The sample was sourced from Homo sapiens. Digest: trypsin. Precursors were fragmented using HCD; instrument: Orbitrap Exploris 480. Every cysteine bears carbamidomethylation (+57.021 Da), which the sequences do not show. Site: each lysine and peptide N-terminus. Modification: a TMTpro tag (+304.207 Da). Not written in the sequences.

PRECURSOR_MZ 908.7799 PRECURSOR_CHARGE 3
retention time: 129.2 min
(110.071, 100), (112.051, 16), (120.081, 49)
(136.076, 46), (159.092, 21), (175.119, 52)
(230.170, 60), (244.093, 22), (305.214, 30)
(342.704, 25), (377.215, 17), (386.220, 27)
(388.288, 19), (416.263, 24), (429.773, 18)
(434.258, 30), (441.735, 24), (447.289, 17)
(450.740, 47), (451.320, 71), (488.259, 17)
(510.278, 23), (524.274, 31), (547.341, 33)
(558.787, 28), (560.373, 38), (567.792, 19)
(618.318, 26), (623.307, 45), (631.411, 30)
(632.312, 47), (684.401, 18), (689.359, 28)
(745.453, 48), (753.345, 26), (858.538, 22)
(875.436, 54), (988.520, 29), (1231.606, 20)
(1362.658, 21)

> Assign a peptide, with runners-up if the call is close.
ELHSEFSEVMNEIWASDQIR (prob. 99%)

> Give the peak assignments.
110.071 (immonium H), 120.081 (immonium F), 159.092 (immonium W), 175.119 (y1), 244.093 (internal NE), 305.214 (intact tag), 342.704 (b3²⁺), 377.215 (b4-H2O²⁺), 386.220 (b4²⁺), 416.263 (y3), 434.258 (b1), 441.735 (b5-H2O²⁺), 450.740 (b5²⁺), 524.274 (b6²⁺), 547.341 (b2), 558.787 (b7-H2O²⁺), 567.792 (b7²⁺), 618.318 (y5), 623.307 (b8-H2O²⁺), 632.312 (b8²⁺), 684.401 (b3), 689.359 (y6), 875.436 (y7), 988.520 (y8), 1231.606 (y10), 1362.658 (y11)